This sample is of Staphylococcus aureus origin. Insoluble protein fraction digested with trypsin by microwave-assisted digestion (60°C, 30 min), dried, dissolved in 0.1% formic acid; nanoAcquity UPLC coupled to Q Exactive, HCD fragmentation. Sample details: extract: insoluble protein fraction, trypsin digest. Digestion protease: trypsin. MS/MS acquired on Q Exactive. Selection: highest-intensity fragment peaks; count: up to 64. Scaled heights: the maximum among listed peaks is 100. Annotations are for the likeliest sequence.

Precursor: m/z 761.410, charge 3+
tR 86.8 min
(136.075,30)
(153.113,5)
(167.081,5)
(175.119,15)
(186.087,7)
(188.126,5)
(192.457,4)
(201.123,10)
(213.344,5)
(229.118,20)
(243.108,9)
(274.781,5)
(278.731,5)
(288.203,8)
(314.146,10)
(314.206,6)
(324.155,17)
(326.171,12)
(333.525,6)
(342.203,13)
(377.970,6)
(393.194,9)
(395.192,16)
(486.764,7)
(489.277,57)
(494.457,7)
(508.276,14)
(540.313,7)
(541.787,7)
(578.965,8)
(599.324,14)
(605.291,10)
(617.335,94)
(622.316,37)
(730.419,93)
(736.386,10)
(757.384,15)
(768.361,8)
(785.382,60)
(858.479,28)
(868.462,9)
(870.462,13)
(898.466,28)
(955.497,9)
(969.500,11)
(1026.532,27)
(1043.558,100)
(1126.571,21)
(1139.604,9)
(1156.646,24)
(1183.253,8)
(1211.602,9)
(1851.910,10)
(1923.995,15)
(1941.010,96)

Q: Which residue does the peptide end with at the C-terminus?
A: It is arginine (R).

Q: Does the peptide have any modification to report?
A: None to report.

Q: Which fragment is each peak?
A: imm(Y) at 136.075, y1 at 175.119, int AN at 186.087, a2 at 201.123, b2 at 229.118, int NQ at 243.108, y2 at 288.203, int ANQ at 314.146, a3 at 314.206, int PPE at 324.155, int DIP at 326.171, b3 at 342.203, int PPEA at 395.192, y8 2+ at 486.764, y4 at 489.277, int PPEAL at 508.276, y5-H2O at 599.324, y5 at 617.335, int PPEALN at 622.316, y6 at 730.419, b7 at 736.386, y7 at 858.479, y8-NH3 at 955.497, y9-NH3 at 1026.532, y9 at 1043.558, b10 at 1126.571, y10 at 1156.646, y17-NH3 at 1923.995, y17 at 1941.010

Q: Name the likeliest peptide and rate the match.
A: LDIPPEALNYIANQIQSNIR (prob. 0.99)

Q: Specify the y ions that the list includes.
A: y1, y2, y4, y5, y6, y7, y8, y9, y10 and y17.

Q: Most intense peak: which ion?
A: At m/z 1043.558: y9, corresponding to the last 9 residues (ANQIQSNIR), charge 1+.

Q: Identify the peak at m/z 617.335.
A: Ion y5 is the peak at m/z 617.335: the last 5 residues (QSNIR), charge 1+.

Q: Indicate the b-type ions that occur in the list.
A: b2, b3, b7 and b10.